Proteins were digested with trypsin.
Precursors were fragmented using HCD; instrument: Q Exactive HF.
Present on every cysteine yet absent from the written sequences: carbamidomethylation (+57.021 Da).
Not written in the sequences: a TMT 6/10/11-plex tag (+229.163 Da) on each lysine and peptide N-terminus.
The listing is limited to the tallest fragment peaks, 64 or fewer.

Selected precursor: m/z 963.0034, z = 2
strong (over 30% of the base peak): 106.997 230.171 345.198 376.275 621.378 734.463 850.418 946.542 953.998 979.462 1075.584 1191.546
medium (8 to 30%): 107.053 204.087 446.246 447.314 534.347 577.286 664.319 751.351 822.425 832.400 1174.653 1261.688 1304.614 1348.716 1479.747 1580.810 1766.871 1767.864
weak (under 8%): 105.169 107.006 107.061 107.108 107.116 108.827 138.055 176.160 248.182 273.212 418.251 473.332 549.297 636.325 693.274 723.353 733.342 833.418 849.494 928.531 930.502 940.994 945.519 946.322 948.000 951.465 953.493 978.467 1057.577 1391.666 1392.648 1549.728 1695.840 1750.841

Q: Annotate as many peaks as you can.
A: y1 376.275; y2 447.314; y3 534.347; y4 621.378; y5 734.463; y6 849.494; y7 946.542; y8 1075.584; y9 1174.653; y10 1261.688; y11 1348.716; y12 1479.747; y13 1580.810; b1 345.198; b2 446.246; b3 577.286; b4 664.319; b5 751.351; b6 850.418; b7 979.462; b9 1191.546; b11 1391.666; b13 1549.728; y7-18 928.531; y8-18 1057.577; b5-18 733.342; a2 418.251; a3 549.297; a4 636.325; a5 723.353; a6 822.425; a7 951.465; precursor-18^2+ 953.998; intact tag 230.171

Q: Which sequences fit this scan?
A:
* DTMSSVEPDISSAK (confidence 0.99)

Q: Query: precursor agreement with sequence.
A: That is an error of +3.0 ppm, since the calculated m/z is 963.0005.

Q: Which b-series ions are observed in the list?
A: b1, b2, b3, b4, b5, b6, b7, b9, b11 and b13.

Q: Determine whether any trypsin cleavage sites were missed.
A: There are none.

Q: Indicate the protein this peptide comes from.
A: Microtubule-associated protein 4 (Map4, Q5M7W5), residues 320 to 333.